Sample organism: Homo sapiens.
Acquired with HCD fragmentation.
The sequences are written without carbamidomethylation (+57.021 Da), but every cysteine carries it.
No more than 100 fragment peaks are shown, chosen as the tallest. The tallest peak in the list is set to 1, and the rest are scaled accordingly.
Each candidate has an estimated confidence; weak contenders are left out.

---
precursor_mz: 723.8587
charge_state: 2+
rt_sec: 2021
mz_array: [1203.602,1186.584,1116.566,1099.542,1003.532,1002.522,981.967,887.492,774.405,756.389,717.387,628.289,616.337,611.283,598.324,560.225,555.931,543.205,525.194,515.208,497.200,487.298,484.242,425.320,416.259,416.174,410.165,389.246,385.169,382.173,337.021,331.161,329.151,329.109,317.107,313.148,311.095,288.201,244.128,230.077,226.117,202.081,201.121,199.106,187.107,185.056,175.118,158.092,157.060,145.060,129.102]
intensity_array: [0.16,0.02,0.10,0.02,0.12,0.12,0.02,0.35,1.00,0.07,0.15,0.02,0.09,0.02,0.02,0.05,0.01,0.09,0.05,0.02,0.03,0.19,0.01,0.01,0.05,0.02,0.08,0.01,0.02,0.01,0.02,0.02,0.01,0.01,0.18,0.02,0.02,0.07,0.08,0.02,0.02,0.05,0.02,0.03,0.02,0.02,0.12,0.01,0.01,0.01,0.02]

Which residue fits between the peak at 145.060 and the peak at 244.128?
Delta = 99.068; match: valine (V) (residue mass 99.068).

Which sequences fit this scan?
SGVSNDIGTEAQIR
Assignment confidence: 99%

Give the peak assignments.
y(1)	175.118
y(2)	288.201
y(3)	416.259
y(4)	487.298
y(5)	616.337
y(6)	717.387
y(7)	774.405
y(8)	887.492
y(9)	1002.522
y(10)	1116.566
y(11)	1203.602
b(2)	145.060
b(3)	244.128
b(4)	331.161
b(6)	560.225
y(1)-NH3	158.092
y(5)-H2O	598.324
y(7)-H2O	756.389
y(10)-NH3	1099.542
b(3)-H2O	226.117
b(4)-H2O	313.148
b(6)-NH3	543.205
int. VS	187.107
int. SN	202.081
int. ND	230.077
int. SND	317.107
int. VSND	416.174
y(9) isotope	1003.532

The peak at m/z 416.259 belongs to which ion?
m/z 416.259, ion y(3), the last 3 residues (QIR), charge 1+.

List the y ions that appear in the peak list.
y1, y2, y3, y4, y5, y6, y7, y8, y9, y10 and y11.